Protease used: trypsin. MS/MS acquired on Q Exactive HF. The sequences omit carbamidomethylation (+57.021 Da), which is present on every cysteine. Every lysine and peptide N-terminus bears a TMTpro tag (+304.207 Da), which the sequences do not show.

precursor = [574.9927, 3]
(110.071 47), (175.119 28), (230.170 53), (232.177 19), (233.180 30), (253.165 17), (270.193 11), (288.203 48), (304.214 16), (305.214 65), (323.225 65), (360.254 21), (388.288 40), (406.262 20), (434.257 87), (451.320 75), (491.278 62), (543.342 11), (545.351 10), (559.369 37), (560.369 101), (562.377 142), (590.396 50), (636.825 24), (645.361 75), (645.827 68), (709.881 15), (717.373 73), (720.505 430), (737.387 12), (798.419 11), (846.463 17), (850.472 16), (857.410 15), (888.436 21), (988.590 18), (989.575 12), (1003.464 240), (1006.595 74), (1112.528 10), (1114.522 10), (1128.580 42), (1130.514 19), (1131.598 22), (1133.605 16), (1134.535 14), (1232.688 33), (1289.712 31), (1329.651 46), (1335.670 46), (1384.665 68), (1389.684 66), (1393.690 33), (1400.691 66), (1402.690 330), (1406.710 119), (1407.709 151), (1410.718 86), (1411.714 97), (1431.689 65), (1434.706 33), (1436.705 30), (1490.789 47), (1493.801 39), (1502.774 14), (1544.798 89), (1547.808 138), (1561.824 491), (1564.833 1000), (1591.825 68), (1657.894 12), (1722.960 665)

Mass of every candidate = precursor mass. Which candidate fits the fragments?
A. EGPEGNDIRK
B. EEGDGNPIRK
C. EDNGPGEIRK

Candidate A: EGPEGNDIRK. Counting the matched b and y ions gives 13 for A, 8 for B and 8 for C.

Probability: 0.99
Explained peaks:
y2²⁺	304.214
cleaved tag	305.214
a1	406.262
b1	434.257
y1	451.320
b2	491.278
y2-NH3	590.396
b9²⁺	636.825
y9²⁺	645.361
b4	717.373
y3	720.505
b6	888.436
y6-H2O	988.590
y6-NH3	989.575
b7	1003.464
y6	1006.595
y8	1232.688
y9	1289.712
precursor	1722.960